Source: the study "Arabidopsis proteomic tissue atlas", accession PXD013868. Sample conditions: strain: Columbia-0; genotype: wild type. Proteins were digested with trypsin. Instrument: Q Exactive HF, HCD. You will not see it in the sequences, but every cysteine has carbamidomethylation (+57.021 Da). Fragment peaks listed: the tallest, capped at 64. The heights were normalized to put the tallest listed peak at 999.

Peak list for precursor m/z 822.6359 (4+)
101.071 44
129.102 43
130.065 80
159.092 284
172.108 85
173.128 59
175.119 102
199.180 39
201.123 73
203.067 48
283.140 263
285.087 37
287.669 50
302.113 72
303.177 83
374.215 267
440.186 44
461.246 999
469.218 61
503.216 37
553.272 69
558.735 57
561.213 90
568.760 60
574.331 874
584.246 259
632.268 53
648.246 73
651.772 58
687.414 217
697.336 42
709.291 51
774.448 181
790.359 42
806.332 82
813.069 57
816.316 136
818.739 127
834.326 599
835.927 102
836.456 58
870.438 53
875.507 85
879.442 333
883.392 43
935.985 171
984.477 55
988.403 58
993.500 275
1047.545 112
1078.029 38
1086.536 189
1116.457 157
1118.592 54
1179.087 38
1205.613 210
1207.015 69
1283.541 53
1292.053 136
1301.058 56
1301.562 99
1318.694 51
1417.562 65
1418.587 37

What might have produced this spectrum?
SDDKDSWPGQWDISSAGHISAGDTSLLSAQR
Estimated confidence: almost certain, 99%

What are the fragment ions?
101.071: immonium Q
159.092: immonium W
173.128: internal-IS-CO
175.119: y1
201.123: internal-IS
203.067: b2
283.140: internal-PGQ
287.669: y5²⁺
302.113: internal-WD
303.177: y2
374.215: y3
461.246: y4
469.218: internal-WPGQ
558.735: b10²⁺
561.213: b5
574.331: y5
584.246: internal-PGQWD
648.246: b6
651.772: b11²⁺
687.414: y6
709.291: b12²⁺
774.448: y7
806.332: a7
816.316: b7-H2O
818.739: y24³⁺
834.326: b7
835.927: y17²⁺
870.438: y18-H2O²⁺
879.442: y18²⁺
935.985: y19²⁺
988.403: b9
993.500: y20²⁺
1047.545: y10
1078.029: y21-NH3²⁺
1086.536: y21²⁺
1116.457: b10
1179.087: y23²⁺
1205.613: y12
1207.015: b23²⁺
1292.053: b25-H2O²⁺
1301.058: b25²⁺
1301.562: b25²⁺ 13C
1318.694: y13
1417.562: b12

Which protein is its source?
Nudix hydrolase 3 (NUDT3, Q8L831), residues 53 to 83 (not unique: other genes encoding it, 2).

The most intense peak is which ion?
At m/z 461.246: y4, corresponding to the last 4 residues (SAQR), charge 1+.

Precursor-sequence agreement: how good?
The m/z should be 822.6354 in theory, so the error is +0.6 ppm.